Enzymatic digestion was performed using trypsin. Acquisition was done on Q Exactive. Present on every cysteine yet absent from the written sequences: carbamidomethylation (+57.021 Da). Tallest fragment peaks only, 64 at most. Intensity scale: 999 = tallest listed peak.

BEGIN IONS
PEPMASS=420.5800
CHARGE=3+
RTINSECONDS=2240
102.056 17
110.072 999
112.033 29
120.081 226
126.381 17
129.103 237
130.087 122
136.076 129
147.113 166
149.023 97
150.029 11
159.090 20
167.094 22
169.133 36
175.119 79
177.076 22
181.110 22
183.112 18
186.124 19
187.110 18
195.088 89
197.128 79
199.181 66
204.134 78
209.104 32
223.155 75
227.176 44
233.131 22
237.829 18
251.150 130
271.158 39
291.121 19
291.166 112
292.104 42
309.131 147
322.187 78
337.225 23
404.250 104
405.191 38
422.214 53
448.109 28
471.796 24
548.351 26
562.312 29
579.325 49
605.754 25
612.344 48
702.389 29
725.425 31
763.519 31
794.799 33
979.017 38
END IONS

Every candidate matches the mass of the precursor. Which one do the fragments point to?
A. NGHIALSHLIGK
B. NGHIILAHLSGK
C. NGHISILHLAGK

B

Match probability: 0.99
Matched peaks:
147.11,y(1)
204.13,y(2)
291.17,y(3)
404.25,y(4)
271.16,y(5)^2+
612.34,y(6)
725.43,y(7)
309.13,b(3)
422.21,b(4)
129.10,y(1)-H2O
130.09,y(1)-NH3
186.12,y(2)-H2O
187.11,y(2)-NH3
291.12,b(3)-H2O
292.10,b(3)-NH3
405.19,b(4)-NH3
702.39,b(7)-NH3
167.09,int GH-CO
181.11,int AH-CO
195.09,int GH
199.18,int II-CO
209.10,int AH
223.16,int HI-CO
227.18,int II
251.15,int HI
322.19,int LAH
110.07,imm H